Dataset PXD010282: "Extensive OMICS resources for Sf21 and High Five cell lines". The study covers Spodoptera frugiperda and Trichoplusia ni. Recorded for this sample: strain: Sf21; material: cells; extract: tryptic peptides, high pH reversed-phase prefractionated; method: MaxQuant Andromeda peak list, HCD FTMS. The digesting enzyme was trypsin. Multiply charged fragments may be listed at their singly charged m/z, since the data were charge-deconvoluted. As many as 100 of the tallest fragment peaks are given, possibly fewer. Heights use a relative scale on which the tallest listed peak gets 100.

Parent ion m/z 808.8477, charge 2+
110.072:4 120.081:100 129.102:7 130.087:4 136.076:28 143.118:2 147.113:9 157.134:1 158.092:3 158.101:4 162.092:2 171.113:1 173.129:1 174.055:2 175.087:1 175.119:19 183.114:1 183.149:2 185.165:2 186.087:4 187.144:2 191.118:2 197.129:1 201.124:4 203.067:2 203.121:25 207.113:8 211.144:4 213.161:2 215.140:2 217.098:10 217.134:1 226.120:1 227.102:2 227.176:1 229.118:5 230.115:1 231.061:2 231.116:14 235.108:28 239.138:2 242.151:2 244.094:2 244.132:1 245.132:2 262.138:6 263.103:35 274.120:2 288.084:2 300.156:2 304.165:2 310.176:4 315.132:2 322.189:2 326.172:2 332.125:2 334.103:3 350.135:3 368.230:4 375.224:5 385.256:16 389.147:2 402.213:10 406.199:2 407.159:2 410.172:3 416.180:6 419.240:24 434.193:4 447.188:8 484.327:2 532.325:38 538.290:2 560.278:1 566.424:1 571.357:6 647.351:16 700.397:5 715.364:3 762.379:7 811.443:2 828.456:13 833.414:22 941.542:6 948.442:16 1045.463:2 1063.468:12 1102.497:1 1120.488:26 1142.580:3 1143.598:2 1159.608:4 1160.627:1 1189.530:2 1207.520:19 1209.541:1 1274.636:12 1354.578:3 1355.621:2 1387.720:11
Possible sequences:
  FDFSGN[+0.9840]DADDLPFR, 99%
Formula: C72H97N17O26 | Mass error: +1.1 ppm
Marked peaks:
immonium F	120.081
y4	532.325
b2	263.103
a2	235.108
y10	1120.488
y3	419.240
y7	833.414
y11	1207.520
y1	175.119
y5	647.351
y8	948.442
y9	1063.468
y3-NH3	402.213
y6	762.379
DL internal	229.118
DL-CO internal	201.124
LP internal	211.144
b3	410.172
y12	1354.578
y1-NH3	158.092
DFS internal	350.135
LP-CO internal	183.149
DLP internal	326.172
N[+0.9840]D internal	231.061
DFS-H2O internal	332.125
GN[+0.9840]D internal	288.084
y2	322.189
y9-H2O	1045.463
N[+0.9840]D-CO internal	203.067
DFSG internal	407.159